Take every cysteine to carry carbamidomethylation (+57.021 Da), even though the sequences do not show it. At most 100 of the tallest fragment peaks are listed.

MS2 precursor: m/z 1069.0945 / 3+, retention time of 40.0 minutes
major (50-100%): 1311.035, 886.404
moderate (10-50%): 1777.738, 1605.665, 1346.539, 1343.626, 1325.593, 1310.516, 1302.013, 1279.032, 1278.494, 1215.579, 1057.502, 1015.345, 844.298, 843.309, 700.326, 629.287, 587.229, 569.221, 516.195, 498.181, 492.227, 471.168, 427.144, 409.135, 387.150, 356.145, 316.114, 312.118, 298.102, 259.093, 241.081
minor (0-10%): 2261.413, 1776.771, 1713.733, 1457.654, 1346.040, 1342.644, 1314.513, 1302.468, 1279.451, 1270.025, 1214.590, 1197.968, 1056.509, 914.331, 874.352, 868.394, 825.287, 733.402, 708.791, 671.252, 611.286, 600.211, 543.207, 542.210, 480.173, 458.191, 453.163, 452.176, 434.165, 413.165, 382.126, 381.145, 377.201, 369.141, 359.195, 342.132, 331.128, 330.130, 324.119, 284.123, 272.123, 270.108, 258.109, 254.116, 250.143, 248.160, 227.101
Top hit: EGEEAAPEEDEQDGDM[Oxidation]DQGTGIWAHDETK, good
Calculated monoisotopic mass: 3204.2586 Da
Mass error: +1.0 ppm
Matched intensity: 48%
Cleavages seen: 15 of 28
Measured neutral mass: 3204.262 Da
Ion assignments:
886.404 y7
471.168 int(PEED)
498.181 b5-H2O
700.326 y6
427.144 b4-H2O
1325.593 y12-NH3
298.102 b3-H2O
316.114 b3
629.287 y5
492.227 y4
587.229 b6
312.118 int(EEA-H2O)
387.150 int(GEEA)
516.195 b5
569.221 b6-H2O
356.145 int(PEE)
1214.590 y11
1342.644 y12
330.130 int(EEA)
1314.513 b12
1056.509 y9
377.201 y3
359.195 y3-H2O
600.211 int(PEEDE)
1776.771 y16
1457.654 y13
248.160 y2
868.394 y7-H2O
611.286 y5-H2O
272.123 int(EAA)

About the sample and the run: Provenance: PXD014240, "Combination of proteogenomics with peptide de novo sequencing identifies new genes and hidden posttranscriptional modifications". Origin (species): Sordaria macrospora. Experimental condition: strain: R19027 (wild type); genotype: wild type; genome: PRJNA391581; material: mycelium; time: 7 days; medium: BMM liquid medium; method: trypsin digestion, pH 8. Digest: trypsin.